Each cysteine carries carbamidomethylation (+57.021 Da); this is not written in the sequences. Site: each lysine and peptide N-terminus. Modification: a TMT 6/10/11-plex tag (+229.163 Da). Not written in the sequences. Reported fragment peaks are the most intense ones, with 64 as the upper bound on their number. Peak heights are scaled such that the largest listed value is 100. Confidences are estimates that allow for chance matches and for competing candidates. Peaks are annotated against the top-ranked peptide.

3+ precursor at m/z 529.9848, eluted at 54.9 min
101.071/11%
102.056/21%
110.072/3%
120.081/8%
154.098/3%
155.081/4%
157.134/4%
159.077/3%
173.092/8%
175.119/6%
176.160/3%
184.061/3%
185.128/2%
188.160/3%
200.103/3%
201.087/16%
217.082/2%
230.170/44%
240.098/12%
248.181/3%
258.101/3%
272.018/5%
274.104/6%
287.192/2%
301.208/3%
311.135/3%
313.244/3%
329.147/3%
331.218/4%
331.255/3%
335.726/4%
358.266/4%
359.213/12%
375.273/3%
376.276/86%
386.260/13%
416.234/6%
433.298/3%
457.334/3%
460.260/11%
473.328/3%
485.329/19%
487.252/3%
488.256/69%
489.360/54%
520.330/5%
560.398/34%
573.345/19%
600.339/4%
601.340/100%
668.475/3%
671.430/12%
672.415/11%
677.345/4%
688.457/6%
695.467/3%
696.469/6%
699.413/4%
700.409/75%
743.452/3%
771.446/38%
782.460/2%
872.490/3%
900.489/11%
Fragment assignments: 101.071 -> immonium Q; 102.056 -> immonium E; 157.134 -> int(AL-CO); 173.092 -> int(AE-CO); 185.128 -> int(AL); 200.103 -> int(QA); 201.087 -> int(AE); 230.170 -> tag ion; 311.135 -> int(AEQ-H2O); 329.147 -> int(AEQ); 331.218 -> a1; 358.266 -> y1-H2O; 359.213 -> b1; 376.276 -> y1; 460.260 -> a2; 488.256 -> b2; 489.360 -> y2; 560.398 -> y3; 573.345 -> a3; 601.340 -> b3; 671.430 -> y4-NH3; 672.415 -> a4; 688.457 -> y4; 700.409 -> b4; 743.452 -> a5; 771.446 -> b5; 872.490 -> a6; 900.489 -> b6
Top candidate: EELVAEQALK, 70% / EELVAEQAIK, 30%
Observed mass: 1586.933 Da

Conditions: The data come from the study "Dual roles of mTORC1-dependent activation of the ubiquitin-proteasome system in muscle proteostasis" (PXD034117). Species sampled: Mus musculus. Sample details: material: skeletal muscle. Proteins were digested with trypsin. What were the spectra measured on? Q Exactive HF.